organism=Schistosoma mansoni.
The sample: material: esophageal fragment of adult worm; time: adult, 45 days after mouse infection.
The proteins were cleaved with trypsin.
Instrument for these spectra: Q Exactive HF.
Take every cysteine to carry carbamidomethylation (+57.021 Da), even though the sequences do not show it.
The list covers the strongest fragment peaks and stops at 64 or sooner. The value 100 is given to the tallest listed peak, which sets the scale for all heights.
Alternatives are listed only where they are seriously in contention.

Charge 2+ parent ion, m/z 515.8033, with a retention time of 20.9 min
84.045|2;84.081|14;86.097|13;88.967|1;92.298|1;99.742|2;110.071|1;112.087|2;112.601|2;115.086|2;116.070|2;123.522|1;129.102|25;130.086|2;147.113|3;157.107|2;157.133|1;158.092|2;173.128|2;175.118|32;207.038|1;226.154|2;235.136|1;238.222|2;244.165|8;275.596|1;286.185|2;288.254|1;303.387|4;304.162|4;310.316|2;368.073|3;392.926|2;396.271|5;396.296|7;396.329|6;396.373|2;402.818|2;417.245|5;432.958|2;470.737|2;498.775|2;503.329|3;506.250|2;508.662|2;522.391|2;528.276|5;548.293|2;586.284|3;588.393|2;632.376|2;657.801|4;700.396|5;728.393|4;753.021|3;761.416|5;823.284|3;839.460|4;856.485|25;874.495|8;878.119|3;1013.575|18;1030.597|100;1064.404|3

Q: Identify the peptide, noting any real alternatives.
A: RLEESLKR [very strong]

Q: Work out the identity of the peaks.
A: immonium E-H2O 84.045, immonium K-NH3 84.081, immonium L/I 86.097, immonium R-NH3 112.087, y1-H2O 157.107, y1-NH3 158.092, y1 175.118, y2-NH3 286.185, y4 503.329, b4 528.276, y5 632.376, a6 700.396, b6 728.393, y6 761.416, b7-NH3 839.460, b7 856.485, y7 874.495, precursor 1030.597

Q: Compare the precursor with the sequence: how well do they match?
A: Using the theoretical m/z of 515.8038, one obtains an error of -1.0 ppm.

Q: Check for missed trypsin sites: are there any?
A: 2 altogether: after R1 and K7.

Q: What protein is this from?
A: ATP synthase F1 subunit epsilon (G4VN13), residues 100 to 107.

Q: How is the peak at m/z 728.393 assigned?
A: Peak m/z 728.393 -> b6: the first 6 residues (RLEESL), charge 1+.